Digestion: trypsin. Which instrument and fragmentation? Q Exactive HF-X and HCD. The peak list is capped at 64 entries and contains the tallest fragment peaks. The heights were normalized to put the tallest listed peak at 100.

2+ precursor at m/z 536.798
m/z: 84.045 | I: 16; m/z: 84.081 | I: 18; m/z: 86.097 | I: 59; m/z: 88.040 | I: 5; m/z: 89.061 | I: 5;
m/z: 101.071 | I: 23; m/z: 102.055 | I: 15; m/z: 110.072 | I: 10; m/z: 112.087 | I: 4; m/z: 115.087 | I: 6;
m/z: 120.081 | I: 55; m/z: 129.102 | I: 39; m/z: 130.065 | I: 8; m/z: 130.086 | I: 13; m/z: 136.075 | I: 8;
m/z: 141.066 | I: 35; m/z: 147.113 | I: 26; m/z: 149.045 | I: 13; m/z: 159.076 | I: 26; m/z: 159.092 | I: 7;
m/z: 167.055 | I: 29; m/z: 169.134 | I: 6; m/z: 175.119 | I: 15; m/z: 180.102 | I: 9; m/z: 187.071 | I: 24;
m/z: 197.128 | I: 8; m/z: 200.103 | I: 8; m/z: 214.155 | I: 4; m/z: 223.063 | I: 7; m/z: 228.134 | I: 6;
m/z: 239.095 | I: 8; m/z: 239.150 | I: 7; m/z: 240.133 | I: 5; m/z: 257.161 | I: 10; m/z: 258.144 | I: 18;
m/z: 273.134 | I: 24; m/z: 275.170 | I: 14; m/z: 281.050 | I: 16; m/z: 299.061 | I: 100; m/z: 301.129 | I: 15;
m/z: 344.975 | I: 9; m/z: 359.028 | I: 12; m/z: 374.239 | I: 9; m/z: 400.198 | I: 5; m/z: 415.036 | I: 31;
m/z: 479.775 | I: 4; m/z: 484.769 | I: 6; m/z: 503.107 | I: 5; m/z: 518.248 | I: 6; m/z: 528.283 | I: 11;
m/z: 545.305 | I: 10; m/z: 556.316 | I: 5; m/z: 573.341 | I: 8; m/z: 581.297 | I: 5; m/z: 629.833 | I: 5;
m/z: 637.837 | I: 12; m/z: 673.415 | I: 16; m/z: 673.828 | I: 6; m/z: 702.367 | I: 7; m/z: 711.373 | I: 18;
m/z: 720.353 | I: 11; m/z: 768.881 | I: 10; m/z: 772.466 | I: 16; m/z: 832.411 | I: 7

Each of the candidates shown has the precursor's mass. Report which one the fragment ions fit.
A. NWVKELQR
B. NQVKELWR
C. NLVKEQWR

A - NWVKELQR. Matched b and y ions per candidate: 6 for A, 2 for B and 3 for C.

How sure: near certain, 99%
Matched peaks:
175.119 y1
545.305 y4
772.466 y6
479.775 y7^2+
301.129 b2
400.198 b3
273.134 a2
84.045 Imm-E-18
84.081 Imm-K-17
86.097 Imm-L/I
101.071 Imm-Q
102.055 Imm-E
112.087 Imm-R-17
159.092 Imm-W